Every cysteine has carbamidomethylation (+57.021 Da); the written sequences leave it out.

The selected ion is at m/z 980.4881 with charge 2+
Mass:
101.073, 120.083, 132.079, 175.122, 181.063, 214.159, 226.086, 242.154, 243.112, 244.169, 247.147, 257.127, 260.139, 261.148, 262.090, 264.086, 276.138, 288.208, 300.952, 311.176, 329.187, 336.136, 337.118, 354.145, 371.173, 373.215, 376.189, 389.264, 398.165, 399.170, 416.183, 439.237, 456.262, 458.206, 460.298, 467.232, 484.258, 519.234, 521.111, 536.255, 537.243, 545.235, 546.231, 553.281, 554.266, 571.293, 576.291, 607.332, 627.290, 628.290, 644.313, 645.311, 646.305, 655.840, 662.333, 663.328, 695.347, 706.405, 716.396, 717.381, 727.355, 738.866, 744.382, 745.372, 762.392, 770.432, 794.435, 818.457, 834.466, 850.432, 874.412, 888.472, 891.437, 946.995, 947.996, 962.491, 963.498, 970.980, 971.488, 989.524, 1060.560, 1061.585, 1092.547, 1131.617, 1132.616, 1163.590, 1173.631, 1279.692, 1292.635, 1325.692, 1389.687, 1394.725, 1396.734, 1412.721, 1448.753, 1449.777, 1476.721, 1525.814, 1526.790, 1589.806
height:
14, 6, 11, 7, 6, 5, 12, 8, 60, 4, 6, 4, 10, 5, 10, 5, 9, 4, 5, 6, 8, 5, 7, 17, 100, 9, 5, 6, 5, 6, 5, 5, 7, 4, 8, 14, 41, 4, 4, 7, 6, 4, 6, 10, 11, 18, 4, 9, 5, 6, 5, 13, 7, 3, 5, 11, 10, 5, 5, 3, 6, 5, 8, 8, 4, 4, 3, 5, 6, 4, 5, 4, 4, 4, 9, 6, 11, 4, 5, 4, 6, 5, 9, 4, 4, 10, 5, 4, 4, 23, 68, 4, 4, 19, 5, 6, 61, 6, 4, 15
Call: NQQISPEAEEQVM(+15.99)ATLR
Match confidence: confident, 99%
Runners-up: none in contention
Modified residues: oxidation on M13; Monoisotopic mass: 1958.9368 Da; Mass error: +12.7 ppm; Share of listed intensity explained: 62%; Bond coverage: 13 of 16; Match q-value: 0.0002; From protein: Chaperone protein ClpB (clpB, A0A2X0QM83); Residues: 733-749; Protein's organism: Brochothrix thermosphacta; Neutral mass: 1958.962 Da; Stretches of unproven order: N1-Q2, A14-T15
Explained peaks: imm Q at 101.073; y1 at 175.122; QI-CO internal at 214.159; b2-NH3 at 226.086; QI internal at 242.154; b2 at 243.112; QQ internal at 257.127; y2 at 288.208; QIS-H2O internal at 311.176; QIS internal at 329.187; b3-NH3 at 354.145; b3 at 371.173; a4 at 456.262; y4 at 460.298; b4-NH3 at 467.232; b4 at 484.258; b5-H2O at 553.281; b5-NH3 at 554.266; b5 at 571.293; y5 at 607.332; y12++ at 695.347; y6 at 706.405; y13++ at 738.866; y7 at 834.466; y15-H2O++ at 850.432; precursor-H2O++ at 971.488; y9 at 1092.547; y10 at 1163.590; y11 at 1292.635; y12-CH4SO at 1325.692; y12 at 1389.687; y13-CH4SO at 1412.721; y13 at 1476.721; y14-CH4SO at 1525.814; y14 at 1589.806

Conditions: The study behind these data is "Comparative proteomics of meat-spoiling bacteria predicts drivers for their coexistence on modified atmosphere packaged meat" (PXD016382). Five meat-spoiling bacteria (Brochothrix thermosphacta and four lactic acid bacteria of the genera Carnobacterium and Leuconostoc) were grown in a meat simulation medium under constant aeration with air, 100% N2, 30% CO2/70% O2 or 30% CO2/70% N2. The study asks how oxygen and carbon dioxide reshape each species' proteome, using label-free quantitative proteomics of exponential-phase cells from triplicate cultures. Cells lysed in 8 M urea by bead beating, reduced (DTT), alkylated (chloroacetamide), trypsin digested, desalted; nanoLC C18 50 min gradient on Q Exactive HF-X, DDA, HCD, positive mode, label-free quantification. The sample: material: bacterial cells; medium: meat simulation medium; time: exponential growth phase. Proteins were cut into peptides with trypsin. MS instrument: Q Exactive HF-X | fragmentation: HCD.